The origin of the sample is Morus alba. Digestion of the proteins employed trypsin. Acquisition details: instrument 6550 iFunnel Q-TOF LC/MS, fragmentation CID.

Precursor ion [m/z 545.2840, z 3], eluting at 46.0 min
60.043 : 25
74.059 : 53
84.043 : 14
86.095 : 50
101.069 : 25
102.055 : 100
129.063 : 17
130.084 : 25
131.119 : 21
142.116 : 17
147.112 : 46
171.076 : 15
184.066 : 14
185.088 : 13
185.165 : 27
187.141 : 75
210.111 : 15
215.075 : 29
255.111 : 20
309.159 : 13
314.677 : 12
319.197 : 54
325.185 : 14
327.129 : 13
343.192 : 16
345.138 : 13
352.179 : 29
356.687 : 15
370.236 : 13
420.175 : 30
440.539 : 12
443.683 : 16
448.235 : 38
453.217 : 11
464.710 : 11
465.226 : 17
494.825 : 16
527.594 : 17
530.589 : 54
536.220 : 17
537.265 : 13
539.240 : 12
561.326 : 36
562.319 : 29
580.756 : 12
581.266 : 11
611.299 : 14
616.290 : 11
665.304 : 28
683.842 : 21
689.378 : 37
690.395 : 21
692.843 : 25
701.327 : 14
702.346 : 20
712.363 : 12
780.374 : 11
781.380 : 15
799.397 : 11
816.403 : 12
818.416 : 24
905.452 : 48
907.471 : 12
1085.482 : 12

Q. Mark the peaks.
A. y1 +K at 147.11 | y1(2+) at 74.06 | y3 +TA at 319.20 | y4 +E at 448.24 | y5 +I at 561.33 | y6 +Q at 689.38 | y7 +E at 818.42 | y8 +S at 905.45 | b3 +TLQ at 343.19 | b8 at 816.40 | y1-NH3 at 130.08 | y11-NH3(2+) at 581.27 | y13-H2O(2+) at 701.33 | b3-H2O at 325.19 | b6-NH3 at 611.30 | b7-NH3 at 712.36 | b8-NH3 at 799.40 | a2 at 187.14 | int SEQ-H2O at 327.13 | int SEQ at 345.14 | imm(S) at 60.04 | imm(E-H2O) at 84.04 | imm(L/I) at 86.10 | imm(Q) at 101.07 | imm(E) at 102.06

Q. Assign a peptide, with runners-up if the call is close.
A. TLQIDGTSEQIETAK (confidence 99%)

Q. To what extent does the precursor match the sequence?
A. Calculated m/z: 545.2808; error: +5.8 ppm.